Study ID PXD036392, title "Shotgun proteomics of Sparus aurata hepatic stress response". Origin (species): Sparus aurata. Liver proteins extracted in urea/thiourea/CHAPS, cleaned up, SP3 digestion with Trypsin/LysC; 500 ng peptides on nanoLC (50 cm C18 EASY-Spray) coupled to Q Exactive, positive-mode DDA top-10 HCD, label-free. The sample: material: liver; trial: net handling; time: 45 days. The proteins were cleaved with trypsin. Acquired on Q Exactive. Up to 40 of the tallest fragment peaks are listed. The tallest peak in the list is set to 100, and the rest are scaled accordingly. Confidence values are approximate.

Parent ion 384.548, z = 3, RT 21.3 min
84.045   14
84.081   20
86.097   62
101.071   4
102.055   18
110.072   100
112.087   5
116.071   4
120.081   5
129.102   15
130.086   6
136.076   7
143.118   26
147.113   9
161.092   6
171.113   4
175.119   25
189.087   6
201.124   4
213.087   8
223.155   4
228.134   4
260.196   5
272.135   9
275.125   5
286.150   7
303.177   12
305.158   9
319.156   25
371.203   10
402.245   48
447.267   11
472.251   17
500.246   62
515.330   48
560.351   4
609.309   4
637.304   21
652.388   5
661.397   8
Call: RDVEHLVQR (secure)
Elemental formula: C48H82N18O15; Cleavages seen: 7 of 8; Precursor neutral mass: 1150.622 Da
Fragment assignments: 84.05 -> E-H2O immonium, 86.10 -> L/I immonium, 101.07 -> Q immonium, 102.06 -> E immonium, 110.07 -> H immonium, 112.09 -> R-NH3 immonium, 175.12 -> y1, 228.13 -> int(VQ), 272.14 -> b2, 286.15 -> y2-NH3, 303.18 -> y2, 319.16 -> b5^2+, 371.20 -> b3, 402.25 -> y3, 472.25 -> a4, 500.25 -> b4, 515.33 -> y4, 609.31 -> a5, 637.30 -> b5, 652.39 -> y5